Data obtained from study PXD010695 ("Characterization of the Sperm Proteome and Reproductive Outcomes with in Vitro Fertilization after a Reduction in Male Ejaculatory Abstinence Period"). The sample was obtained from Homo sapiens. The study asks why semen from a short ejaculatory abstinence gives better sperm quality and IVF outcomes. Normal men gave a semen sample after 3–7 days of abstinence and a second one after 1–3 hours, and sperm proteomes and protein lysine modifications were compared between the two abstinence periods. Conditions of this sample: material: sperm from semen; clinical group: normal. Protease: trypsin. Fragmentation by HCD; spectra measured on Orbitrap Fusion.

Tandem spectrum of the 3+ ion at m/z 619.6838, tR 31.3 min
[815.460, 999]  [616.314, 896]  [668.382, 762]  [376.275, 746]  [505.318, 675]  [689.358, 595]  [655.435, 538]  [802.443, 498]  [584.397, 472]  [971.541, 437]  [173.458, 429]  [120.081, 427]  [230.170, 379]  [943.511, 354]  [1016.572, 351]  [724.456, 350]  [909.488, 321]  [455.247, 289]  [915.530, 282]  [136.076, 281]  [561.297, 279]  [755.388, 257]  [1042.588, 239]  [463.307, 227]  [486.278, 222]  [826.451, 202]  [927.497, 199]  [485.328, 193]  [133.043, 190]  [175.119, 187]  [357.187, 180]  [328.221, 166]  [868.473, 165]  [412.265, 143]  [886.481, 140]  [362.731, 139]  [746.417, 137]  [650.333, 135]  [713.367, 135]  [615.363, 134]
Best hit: (tmt)-LAAVAC(cam)VGAFYEK(tmt)
Assignment confidence: 99%
Modified residues: a TMT 6/10/11-plex tag on the N-terminus, carbamidomethylation on C6 and a TMT 6/10/11-plex tag on K13 | Molecular formula: C80[13C]8H139N17[15N]2O22S | Calculated mass: 1856.0272 Da | Mass error: +1.3 ppm | Explained intensity: 52% | Cleavages seen: 10 of 12 | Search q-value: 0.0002 | From protein: HEAT repeat-containing protein 5B (HEATR5B, Q9P2D3) | Position in protein: 113-125 | Observed mass: 1856.030 Da | Order not shown by the fragments: L1-A3
Interpreted peaks:
- imm. F, 120.081
- imm. C(cam), 133.043
- imm. Y, 136.076
- tag ion, 230.170
- y1, 376.275
- b3, 485.328
- y2, 505.318
- b4, 584.397
- b5, 655.435
- y3, 668.382
- y11-H2O^2, 713.367
- b6, 815.460
- y5-H2O, 868.473
- y5, 886.481
- y6, 943.511
- b8, 971.541
- b9, 1042.588